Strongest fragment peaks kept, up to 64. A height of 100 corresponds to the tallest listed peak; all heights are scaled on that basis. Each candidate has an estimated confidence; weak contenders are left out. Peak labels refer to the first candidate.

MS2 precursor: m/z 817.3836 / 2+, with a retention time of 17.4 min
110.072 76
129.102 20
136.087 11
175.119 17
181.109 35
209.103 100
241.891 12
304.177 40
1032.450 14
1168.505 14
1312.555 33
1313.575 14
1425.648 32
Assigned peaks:
y(1): 175.119
y(8): 1168.505
y(10): 1312.555
y(11): 1425.648
b(2): 209.103
b(3)-H2O: 304.177
a(2): 181.109
Imm-H: 110.072
Best candidate: HALGSHEYIQYC(+57.02)R
Posterior probability: 0.90
Close rivals: -
PTMs: carbamidomethylation on C12 | Molecular formula: C71H104N22O21S | Calculated mass: 1632.7467 Da | Precursor mass error: +3.6 ppm | Explained intensity: 83% | Backbone bonds with an ion: 4 of 12 | Protein: Phosphatidylinositol 4-phosphate 3-kinase C2 domain-containing subunit beta (PIK3C2B, O00750) | Species: Homo sapiens | Observed mass: 1632.753 Da

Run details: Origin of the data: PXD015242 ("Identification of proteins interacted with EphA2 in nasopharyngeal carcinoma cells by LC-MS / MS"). The origin of the sample is Homo sapiens. The study sought proteins that interact with the receptor tyrosine kinase EphA2 in nasopharyngeal carcinoma cells. EphA2 complexes were co-immunoprecipitated from 5-8F cell lysates, resolved by SDS-PAGE, and the whole lane was cut into bands of different molecular weight; each band was analysed by LC-MS/MS in three replicates. Conditions of this sample: strain: 5-8F nasopharyngeal carcinoma cell line; material: cell lysate; health: nasopharyngeal carcinoma; extract: anti-EphA2 co-immunoprecipitate, SDS-PAGE in-gel tryptic digest. The protease here was trypsin. Data were collected with HCD fragmentation on Q Exactive.